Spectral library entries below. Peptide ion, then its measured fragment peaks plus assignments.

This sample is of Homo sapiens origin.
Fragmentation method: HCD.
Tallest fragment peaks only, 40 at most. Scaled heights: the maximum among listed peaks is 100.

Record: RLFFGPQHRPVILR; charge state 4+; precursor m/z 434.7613
110.071 | 5 imm. H; 115.086 | 6; 120.081 | 100 imm. F; 129.102 | 25; 169.133 | 7 internal-PV-CO; 173.128 | 20; 175.119 | 24 y1; 185.165 | 8; 197.128 | 5 internal-PV; 201.123 | 11
233.165 | 7; 242.197 | 5 a2; 270.192 | 19 b2; 288.203 | 5 y2; 362.229 | 12; 372.564 | 7 y9³⁺; 377.258 | 6 y6²⁺; 389.266 | 24 a3; 401.287 | 6 y3; 417.260 | 74 b3
445.787 | 36 y7²⁺; 501.304 | 22 y8-NH3²⁺; 509.816 | 32 y8²⁺; 536.334 | 13 a4; 540.825 | 7; 558.343 | 40 y9²⁺; 564.329 | 12 b4; 578.341 | 8 y10-NH3²⁺; 586.854 | 35 y10²⁺; 593.355 | 11 a5
597.408 | 24 y5; 614.397 | 6; 621.350 | 30 b5; 660.387 | 6 y11²⁺; 669.368 | 6; 672.403 | 9; 711.451 | 23; 740.404 | 11; 887.472 | 6; 888.475 | 9
Probability correct: 99%

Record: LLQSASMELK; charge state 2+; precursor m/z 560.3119
101.072 | 31 imm. Q; 129.103 | 12 y1-H2O; 136.077 | 23; 143.119 | 8; 147.114 | 20 y1; 175.120 | 16; 185.166 | 25; 193.098 | 53; 199.109 | 14; 199.182 | 100 a2
213.161 | 18; 221.093 | 51; 227.104 | 15; 227.177 | 31 b2; 242.151 | 15 internal-LQ; 260.199 | 21 y2; 355.236 | 8 b3; 371.232 | 8 y3-H2O; 389.241 | 10 y3; 414.238 | 11
415.227 | 80; 438.221 | 40 y8-H2O²⁺; 450.746 | 9; 520.284 | 10 y4; 603.349 | 37; 607.316 | 23 y5; 616.241 | 8; 675.347 | 10; 678.353 | 22 y6; 697.318 | 8
732.393 | 23; 765.385 | 71 y7; 810.403 | 10; 829.446 | 76; 875.437 | 13 y8-H2O; 876.420 | 44 y8-NH3; 893.445 | 56 y8; 900.483 | 15; 909.476 | 11; 1006.531 | 9 y9
Probability correct: 99%